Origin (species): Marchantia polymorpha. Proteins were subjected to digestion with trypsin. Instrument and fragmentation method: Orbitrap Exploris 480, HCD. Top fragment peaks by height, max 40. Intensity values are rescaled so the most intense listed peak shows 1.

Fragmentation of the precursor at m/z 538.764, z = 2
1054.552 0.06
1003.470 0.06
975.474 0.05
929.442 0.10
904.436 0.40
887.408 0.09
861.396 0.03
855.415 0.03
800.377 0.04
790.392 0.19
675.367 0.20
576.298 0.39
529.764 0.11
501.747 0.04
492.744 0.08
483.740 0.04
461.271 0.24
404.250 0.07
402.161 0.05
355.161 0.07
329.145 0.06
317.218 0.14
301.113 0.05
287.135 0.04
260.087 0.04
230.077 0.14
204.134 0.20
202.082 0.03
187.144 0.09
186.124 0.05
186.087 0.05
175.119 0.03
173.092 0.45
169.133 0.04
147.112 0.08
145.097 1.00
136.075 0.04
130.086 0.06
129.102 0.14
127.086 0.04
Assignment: TANDVDGSLGK
Match confidence: very strong
Mods: none | Theoretical neutral mass: 1075.5146 Da | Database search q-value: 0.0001 | Precursor neutral mass: 1075.513 Da
Fragment annotation:
145.10  a2
173.09  b2
904.44  y9
576.30  y6
461.27  y5
204.13  y2
675.37  y7
790.39  y8
129.10  y1-H2O
317.22  y3
230.08  internal-ND
887.41  y9-NH3
147.11  y1
404.25  y4
329.15  internal-NDV
130.09  y1-NH3
975.47  y10
301.11  internal-AND
186.12  y2-H2O
402.16  b4
186.09  internal-AN
287.14  b3
260.09  internal-DGS
202.08  internal-ND-CO